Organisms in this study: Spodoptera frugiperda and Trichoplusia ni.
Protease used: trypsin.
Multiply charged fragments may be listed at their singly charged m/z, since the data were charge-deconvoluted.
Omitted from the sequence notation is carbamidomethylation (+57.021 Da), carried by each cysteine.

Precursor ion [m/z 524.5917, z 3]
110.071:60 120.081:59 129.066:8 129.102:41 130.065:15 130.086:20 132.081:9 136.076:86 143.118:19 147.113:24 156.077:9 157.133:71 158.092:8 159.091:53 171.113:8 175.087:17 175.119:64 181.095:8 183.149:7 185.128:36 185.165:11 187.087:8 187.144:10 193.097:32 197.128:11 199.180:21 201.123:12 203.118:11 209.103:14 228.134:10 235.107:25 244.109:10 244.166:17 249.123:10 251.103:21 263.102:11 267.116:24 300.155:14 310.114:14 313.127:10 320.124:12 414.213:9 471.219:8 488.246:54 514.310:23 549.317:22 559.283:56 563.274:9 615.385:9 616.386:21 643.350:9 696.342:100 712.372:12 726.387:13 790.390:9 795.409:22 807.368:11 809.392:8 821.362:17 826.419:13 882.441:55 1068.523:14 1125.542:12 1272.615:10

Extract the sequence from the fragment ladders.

The neutral mass calculated from the precursor m/z 524.5917 and charge 3+ is 1570.753 Da.

y series, read from the C-terminus, beginning at water plus a proton (19.018):
y1 175.119: +156.101 = R
y ion 488.246: +313.127 = a gap that this step does not resolve
y ion 559.283: +71.037 = A
y ion 696.342: +137.059 = H
y ion 795.409: +99.067 = V
y ion 882.441: +87.032 = S
y ion 1068.523: +186.082 = W
y ion 1125.542: +57.019 = G
y ion 1272.615: +147.073 = F
From the last y ion to the intact peptide (MH+): 299.15 = a mass that would fit L/I + W

Take a proton (1.007) as the start and read the b series from the N-terminus:
b2 185.128: +184.121 = a mass that would fit A + L/I
b3 300.155: +115.027 = D

Sequence with mass gaps: <184.121>DFGWSVHA<313.127>R.

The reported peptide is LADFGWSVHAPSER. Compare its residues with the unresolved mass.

Gap 184.121 -> LA (184.121)
Gap 313.127 -> PSE (313.127)
Its calculated mass is 1570.753 Da, and the precursor gives 1570.753.

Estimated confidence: confident, 99%
Annotation: 110.07 -> imm H; 120.08 -> imm F; 157.13 -> a2; 158.09 -> y1-17; 159.09 -> imm W; 175.12 -> y1; 185.13 -> b2; 209.10 -> internal HA; 235.11 -> internal DF-28; 244.11 -> internal GW; 263.10 -> internal DF; 300.16 -> b3; 320.12 -> internal DFG; 471.22 -> y4-17; 488.25 -> y4; 559.28 -> y5; 563.27 -> y10(2+); 696.34 -> y6; 795.41 -> y7; 882.44 -> y8; 1068.52 -> y9; 1125.54 -> y10; 1272.62 -> y11